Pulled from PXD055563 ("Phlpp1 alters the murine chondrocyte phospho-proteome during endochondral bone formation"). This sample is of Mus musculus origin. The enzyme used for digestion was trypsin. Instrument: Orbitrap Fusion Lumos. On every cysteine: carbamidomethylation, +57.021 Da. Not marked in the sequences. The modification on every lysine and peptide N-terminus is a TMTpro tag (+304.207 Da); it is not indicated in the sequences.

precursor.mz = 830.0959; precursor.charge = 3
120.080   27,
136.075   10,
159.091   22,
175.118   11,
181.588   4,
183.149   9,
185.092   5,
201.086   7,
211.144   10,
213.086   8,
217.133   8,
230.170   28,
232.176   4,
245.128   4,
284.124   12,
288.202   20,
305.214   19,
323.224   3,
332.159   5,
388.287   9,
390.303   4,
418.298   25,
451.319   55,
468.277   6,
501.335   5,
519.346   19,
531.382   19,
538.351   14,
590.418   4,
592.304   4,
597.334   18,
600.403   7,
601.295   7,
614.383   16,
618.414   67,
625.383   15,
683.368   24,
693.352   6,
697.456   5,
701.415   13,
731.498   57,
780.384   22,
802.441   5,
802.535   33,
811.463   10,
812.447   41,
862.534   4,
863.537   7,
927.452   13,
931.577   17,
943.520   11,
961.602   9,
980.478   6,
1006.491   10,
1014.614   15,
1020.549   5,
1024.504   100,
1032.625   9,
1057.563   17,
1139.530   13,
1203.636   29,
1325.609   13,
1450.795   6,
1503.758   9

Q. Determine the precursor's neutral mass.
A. M = (m/z − 1.00728) × 3 = 2487.266 Da.

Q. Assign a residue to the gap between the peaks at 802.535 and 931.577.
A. Difference 129.042, in line with glutamate (E) (residue mass 129.043).

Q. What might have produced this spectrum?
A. {"LTVIAETMWDPFSTTQTSR": "confident, 99%"}

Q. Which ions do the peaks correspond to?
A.
mz,ion
175.12,y1+
592.30,y5+
693.35,y6+
780.38,y7+
927.45,y8+
1024.50,y9+
1139.53,y10+
1325.61,y11+
418.30,b1+
519.35,b2+
618.41,b3+
731.50,b4+
802.54,b5+
931.58,b6+
1032.63,b7+
1006.49,y9-H2O+
501.34,b2-H2O+
600.40,b3-H2O+
1014.61,b7-H2O+
390.30,a1+
590.42,a3+
185.09,internal DP-CO
201.09,internal AE
213.09,internal DP
217.13,internal PF-CO
245.13,internal PF
332.16,internal PFS
120.08,immonium F
159.09,immonium W
305.21,whole tag

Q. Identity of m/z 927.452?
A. At m/z 927.452 the ion is y8+, which denotes the last 8 residues (FSTTQTSR), charge 1+.